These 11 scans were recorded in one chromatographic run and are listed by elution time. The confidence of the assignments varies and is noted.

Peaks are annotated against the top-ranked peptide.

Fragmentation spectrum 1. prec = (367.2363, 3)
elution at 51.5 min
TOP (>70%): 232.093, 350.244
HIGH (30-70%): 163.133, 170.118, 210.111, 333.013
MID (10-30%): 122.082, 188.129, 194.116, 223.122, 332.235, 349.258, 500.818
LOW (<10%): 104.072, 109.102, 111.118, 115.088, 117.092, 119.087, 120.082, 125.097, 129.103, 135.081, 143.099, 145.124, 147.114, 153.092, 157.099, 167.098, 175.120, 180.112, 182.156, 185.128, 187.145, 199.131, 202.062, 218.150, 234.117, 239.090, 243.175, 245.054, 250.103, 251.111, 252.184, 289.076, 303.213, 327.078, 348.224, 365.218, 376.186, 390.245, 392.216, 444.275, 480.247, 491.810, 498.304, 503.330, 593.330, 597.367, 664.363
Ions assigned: 175.120 = y1, 303.213 = y2, 390.245 = y3, 503.330 = y4, 444.275 = y7++, 500.818 = y8++, 597.367 = b5, 491.810 = y8-H2O++
Potential peptides:
- VLRLDLSKR - probable
Theoretical neutral mass: 1098.6873 Da | Bond coverage: 6 of 8 | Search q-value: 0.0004 | Species: Paramecium tetraurelia

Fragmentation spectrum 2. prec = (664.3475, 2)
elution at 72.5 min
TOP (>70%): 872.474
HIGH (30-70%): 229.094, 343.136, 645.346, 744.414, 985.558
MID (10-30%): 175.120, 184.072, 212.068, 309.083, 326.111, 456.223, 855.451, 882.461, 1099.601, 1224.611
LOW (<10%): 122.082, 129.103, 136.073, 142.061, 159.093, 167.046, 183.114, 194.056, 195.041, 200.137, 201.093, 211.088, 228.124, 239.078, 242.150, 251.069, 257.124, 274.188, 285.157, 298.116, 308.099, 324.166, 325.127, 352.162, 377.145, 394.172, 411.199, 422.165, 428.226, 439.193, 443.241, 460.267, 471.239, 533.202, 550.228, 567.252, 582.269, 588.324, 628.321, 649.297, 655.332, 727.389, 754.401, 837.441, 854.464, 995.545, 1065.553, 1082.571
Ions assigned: 175.120 = y1, 274.188 = y2, 460.267 = y3, 588.324 = y4, 645.346 = y5, 744.414 = y6, 872.474 = y7, 985.558 = y8, 1099.601 = y9, 229.094 = b2, 343.136 = b3, 456.223 = b4, 443.241 = y3-NH3, 628.321 = y5-NH3, 727.389 = y6-NH3, 855.451 = y7-NH3, 428.226 = y7-NH3++, 1082.571 = y9-NH3, 212.068 = b2-NH3, 325.127 = b3-H2O, 326.111 = b3-NH3, 439.193 = b4-NH3, 567.252 = b5-NH3, 242.150 = internal-IQ, 285.157 = internal-QVG, 471.239 = internal-VGQW, 159.093 = imm(W)
Potential peptides:
- NNNIQVGQWVR - secure
Theoretical neutral mass: 1326.6793 Da | Bond coverage: 9 of 10 | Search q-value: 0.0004 | Species: Paramecium tetraurelia

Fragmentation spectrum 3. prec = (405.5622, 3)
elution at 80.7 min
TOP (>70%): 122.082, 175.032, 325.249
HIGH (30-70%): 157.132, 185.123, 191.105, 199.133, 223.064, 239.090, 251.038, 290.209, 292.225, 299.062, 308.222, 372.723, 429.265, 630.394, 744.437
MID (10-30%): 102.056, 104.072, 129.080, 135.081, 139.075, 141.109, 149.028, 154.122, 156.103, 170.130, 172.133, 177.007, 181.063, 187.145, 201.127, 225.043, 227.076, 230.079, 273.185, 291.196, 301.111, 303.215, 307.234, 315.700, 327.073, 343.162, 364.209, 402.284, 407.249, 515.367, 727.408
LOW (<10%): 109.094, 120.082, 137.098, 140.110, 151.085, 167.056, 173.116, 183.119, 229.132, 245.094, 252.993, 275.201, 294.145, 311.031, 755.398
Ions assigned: 303.215 = y2, 402.284 = y3, 515.367 = y4, 630.394 = y5, 315.700 = y5++, 744.437 = y6, 372.723 = y6++, 429.265 = y7++, 727.408 = y6-NH3, 364.209 = y6-NH3++, 102.056 = a1
Potential peptides:
- EDLINDLVKR - secure
Theoretical neutral mass: 1213.6667 Da | Bond coverage: 6 of 9 | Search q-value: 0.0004

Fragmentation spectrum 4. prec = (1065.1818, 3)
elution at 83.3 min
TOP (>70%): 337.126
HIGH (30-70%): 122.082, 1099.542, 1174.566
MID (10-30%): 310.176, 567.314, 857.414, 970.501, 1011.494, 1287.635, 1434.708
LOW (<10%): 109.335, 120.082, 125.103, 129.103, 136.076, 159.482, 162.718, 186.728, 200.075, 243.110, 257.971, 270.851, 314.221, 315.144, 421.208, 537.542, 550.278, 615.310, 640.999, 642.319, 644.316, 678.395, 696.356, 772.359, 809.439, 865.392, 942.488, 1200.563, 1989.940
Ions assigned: 310.176 = y2, 567.314 = y4, 696.356 = y5, 809.439 = y6, 1011.494 = y8, 1174.566 = y9, 1287.635 = y10, 644.316 = y10++, 1434.708 = y11, 615.310 = b5, 857.414 = b7, 970.501 = b8, 1099.542 = b9, 550.278 = b9++, 772.359 = b13++, 129.103 = y1-H2O, 421.208 = y3-H2O, 642.319 = b11-H2O++, 243.110 = internal-NQ, 120.082 = imm(F), 136.076 = imm(Y)
Potential peptides:
- TRQQTNQIETTNQSEFIYSDIEKEYK - probable
Theoretical neutral mass: 3192.5211 Da | Bond coverage: 13 of 25 | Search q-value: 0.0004 | Species: Paramecium tetraurelia

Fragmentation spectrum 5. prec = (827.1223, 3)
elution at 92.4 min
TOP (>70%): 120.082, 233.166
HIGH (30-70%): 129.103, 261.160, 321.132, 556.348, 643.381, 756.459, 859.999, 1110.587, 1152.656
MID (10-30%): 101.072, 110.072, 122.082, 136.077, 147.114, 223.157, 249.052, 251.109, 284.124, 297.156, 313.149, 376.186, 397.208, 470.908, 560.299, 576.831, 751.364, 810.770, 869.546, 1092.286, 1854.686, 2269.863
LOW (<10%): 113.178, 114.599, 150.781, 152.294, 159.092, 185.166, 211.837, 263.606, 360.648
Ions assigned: 147.114 = y1, 556.348 = y5, 643.381 = y6, 756.459 = y7, 869.546 = y8, 1152.656 = y11, 576.831 = y11++, 859.999 = y16++, 261.160 = b2, 376.186 = b3, 1110.587 = b21++, 129.103 = y1-H2O, 233.166 = a2, 284.124 = internal-PGE, 297.156 = internal-PAQ, 397.208 = internal-PGEI, 101.072 = imm(Q), 110.072 = imm(H), 120.082 = imm(F)
Potential peptides:
- FLDGTNLHISTKPGEIISPAQIK - probable
Theoretical neutral mass: 2478.3482 Da | Bond coverage: 10 of 22 | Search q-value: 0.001 | Species: Paramecium tetraurelia

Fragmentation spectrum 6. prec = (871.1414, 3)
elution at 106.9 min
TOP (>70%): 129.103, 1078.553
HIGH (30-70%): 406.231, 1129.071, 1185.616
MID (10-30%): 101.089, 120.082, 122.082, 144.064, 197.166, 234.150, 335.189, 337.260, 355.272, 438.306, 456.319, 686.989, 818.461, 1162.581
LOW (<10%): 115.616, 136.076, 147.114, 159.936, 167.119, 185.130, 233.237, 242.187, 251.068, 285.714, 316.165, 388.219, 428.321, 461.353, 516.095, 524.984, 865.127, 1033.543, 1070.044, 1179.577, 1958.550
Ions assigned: 147.114 = y1, 335.189 = y3, 406.231 = y4, 818.461 = y8, 1162.581 = y11, 1078.553 = y19++, 1129.071 = y20++, 1185.616 = y21++, 242.187 = b2, 355.272 = b3, 456.319 = b4, 129.103 = y1-H2O, 388.219 = y4-H2O, 1070.044 = y19-NH3++, 337.260 = b3-H2O, 438.306 = b4-H2O, 428.321 = a4, 865.127 = precursor-H2O+++, 185.130 = internal-AL, 316.165 = internal-PFA, 120.082 = imm(F)
Potential peptides:
- KLITPFAFQQFKDTQEALVATSK - probable
Theoretical neutral mass: 2610.4057 Da | Bond coverage: 8 of 22 | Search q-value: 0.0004 | Species: Paramecium tetraurelia

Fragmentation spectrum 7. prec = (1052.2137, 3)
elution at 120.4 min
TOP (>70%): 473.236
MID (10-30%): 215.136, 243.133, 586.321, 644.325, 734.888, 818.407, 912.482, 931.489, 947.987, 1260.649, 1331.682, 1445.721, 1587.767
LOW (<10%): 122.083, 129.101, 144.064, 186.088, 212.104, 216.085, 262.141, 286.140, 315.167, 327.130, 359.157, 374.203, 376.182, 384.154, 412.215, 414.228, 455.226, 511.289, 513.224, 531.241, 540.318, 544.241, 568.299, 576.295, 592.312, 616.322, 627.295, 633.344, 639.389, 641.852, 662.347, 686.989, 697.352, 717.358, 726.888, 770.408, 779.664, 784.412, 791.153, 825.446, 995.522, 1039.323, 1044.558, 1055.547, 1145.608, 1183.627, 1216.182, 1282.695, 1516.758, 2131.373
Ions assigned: 262.141 = y2, 376.182 = y3, 473.236 = y4, 586.321 = y5, 717.358 = y6, 818.407 = y7, 931.489 = y8, 1044.558 = y9, 1145.608 = y10, 1260.649 = y11, 1331.682 = y12, 1445.721 = y13, 1516.758 = y14, 243.133 = b2, 531.241 = b5, 644.325 = b6, 1183.627 = b11, 592.312 = b11++, 1282.695 = b12, 641.852 = b12++, 734.888 = b14++, 784.412 = b15++, 912.482 = b18++, 947.987 = b19++, 129.101 = y1-H2O, 359.157 = y3-NH3, 455.226 = y4-H2O, 568.299 = y5-H2O, 513.224 = b5-H2O, 627.295 = b6-NH3, 633.344 = b12-NH3++, 215.136 = a2, 186.088 = internal-AN, 212.104 = internal-PN, 286.140 = internal-VAD, 315.167 = internal-SNI, 327.130 = internal-PND, 412.215 = internal-PVSQ, 511.289 = internal-PVSQV
Potential peptides:
- IESSNIKPVSQVADVAANADTIITMLPNDK - secure
Theoretical neutral mass: 3153.6227 Da | Bond coverage: 20 of 29 | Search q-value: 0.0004 | Species: Paramecium tetraurelia

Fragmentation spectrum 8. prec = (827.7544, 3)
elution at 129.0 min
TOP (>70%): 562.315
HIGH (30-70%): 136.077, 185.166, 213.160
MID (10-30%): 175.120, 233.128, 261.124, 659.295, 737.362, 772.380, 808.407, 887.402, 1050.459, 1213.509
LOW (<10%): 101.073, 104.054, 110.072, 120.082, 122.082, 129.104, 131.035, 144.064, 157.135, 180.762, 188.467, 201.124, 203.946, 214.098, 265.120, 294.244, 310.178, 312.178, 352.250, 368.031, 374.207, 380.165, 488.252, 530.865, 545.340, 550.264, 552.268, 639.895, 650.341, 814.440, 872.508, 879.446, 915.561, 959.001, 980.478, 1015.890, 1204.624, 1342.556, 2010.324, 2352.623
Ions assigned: 175.120 = y1, 312.178 = y2, 659.295 = y5, 772.380 = y6, 887.402 = y7, 1050.459 = y8, 1213.509 = y9, 1342.556 = y10, 213.160 = b2, 185.166 = a2, 201.124 = internal-LS, 233.128 = internal-PY-CO, 261.124 = internal-PY, 374.207 = internal-LPY, 488.252 = internal-PYLN, 104.054 = imm(M), 110.072 = imm(H), 136.077 = imm(Y)
Potential peptides:
- LVLPYLNVNLEYYDLSMEHR - probable
Theoretical neutral mass: 2480.2410 Da | Bond coverage: 9 of 19 | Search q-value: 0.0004 | Species: Paramecium tetraurelia

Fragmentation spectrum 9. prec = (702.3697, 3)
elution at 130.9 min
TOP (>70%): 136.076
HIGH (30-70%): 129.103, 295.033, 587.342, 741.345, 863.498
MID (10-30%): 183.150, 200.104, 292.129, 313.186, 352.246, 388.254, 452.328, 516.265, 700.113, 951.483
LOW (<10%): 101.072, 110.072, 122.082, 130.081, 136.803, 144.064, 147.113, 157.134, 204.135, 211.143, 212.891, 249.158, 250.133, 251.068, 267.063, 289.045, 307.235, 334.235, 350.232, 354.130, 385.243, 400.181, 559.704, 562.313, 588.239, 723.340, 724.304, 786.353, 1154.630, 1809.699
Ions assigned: 147.113 = y1, 204.135 = y2, 388.254 = y4, 587.342 = y6, 863.498 = y8, 1154.630 = y10, 200.104 = b3, 400.181 = b5, 741.345 = b8, 951.483 = b10, 129.103 = y1-H2O, 723.340 = b8-H2O, 101.072 = a2, 183.150 = internal-PL-CO, 211.143 = internal-PL, 292.129 = internal-YQ, 313.186 = internal-LAQ, 136.076 = imm(Y)
Potential peptides:
- AGAAEQNVPLYQYLAQLAGK - probable
Theoretical neutral mass: 2104.0953 Da | Bond coverage: 9 of 19 | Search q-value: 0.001

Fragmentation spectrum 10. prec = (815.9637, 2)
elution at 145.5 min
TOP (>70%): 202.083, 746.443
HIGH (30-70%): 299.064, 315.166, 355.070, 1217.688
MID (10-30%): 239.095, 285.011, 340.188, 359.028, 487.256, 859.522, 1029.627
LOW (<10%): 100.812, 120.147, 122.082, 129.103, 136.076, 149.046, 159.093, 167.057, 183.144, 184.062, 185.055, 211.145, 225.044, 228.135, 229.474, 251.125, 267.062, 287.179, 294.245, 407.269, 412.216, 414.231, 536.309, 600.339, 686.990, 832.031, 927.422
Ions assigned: 407.269 = y3, 536.309 = y4, 746.443 = y6, 859.522 = y7, 1029.627 = y9, 1217.688 = y11, 202.083 = b2, 315.166 = b3, 414.231 = b4, 129.103 = y1-H2O, 600.339 = y11-H2O++, 185.055 = b2-NH3, 211.145 = internal-LP, 228.135 = internal-NL, 340.188 = internal-PLE, 487.256 = internal-PLEF
Potential peptides:
- SNLVGMGILPLEFLK - secure
Theoretical neutral mass: 1629.9164 Da | Bond coverage: 8 of 14 | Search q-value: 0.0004

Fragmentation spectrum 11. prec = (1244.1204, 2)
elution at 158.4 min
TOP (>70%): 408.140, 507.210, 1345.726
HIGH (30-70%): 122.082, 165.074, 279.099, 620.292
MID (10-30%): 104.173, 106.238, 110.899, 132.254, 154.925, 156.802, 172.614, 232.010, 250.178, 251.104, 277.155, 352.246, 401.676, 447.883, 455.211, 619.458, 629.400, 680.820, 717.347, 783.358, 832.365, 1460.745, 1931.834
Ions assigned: 629.400 = y5, 1345.726 = y11, 279.099 = b2, 408.140 = b3, 507.210 = b4, 620.292 = b5, 783.358 = b6, 251.104 = a2, 277.155 = internal-LY, 455.211 = internal-PIDE, 717.347 = internal-PIDEYV
Potential peptides:
- DYEVLYMIDPIDEYVIQQLK - uncertain
- DYEVIYMIDPIDEYVIQQLK - uncertain
The I/L forms fit the peaks equally well.

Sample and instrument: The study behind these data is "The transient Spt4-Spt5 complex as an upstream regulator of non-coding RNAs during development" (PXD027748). Species sampled: Paramecium tetraurelia. Experimental condition: material: whole-cell extract; time: beginning of sexual cycle (meiosis); medium: WGP medium, then starved; extract: anti-FLAG immunoprecipitate. enzyme=trypsin. Instrument = Q Exactive.